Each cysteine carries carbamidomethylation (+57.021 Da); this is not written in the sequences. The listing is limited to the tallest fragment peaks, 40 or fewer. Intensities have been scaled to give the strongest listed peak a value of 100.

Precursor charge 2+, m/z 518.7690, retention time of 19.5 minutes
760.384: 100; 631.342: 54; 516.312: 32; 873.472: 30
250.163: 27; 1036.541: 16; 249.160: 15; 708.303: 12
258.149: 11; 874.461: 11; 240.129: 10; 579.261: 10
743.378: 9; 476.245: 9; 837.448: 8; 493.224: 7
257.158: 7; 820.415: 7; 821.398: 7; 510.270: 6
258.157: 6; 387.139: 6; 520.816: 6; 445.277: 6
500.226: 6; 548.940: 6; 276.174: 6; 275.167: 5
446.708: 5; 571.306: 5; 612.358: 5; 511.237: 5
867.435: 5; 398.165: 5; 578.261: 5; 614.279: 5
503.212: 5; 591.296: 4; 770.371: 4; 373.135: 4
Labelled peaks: 275.167 y2, 445.277 y4, 516.312 y5, 631.342 y6, 760.384 y7, 873.472 y8, 258.149 y2-NH3, 503.212 b4-H2O, 249.160 a2, 373.135 EDAG internal
Match: YLEDAGLQK [confident]
Modifications: none | Molecular formula: C46H73N11O16 | Calculated monoisotopic mass: 1035.5237 Da | Bond coverage: 6 of 8 | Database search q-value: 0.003 | From protein: Aconitate hydratase (acnA, Q57FS8) | Position in protein: 480-488 | Organism: Brucella abortus | Observed mass: 1035.523 Da | Residues whose order the peaks leave open: G6-L7, Q8-K9

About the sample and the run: The origin of the sample is Brucella abortus. Conditions of this sample: material: cell lysate; extract: Strep-tag affinity pull-down of MpcA (MagStrep XT beads). Peptides were produced with trypsin as the protease. Note that the instrument was timsTOF Pro.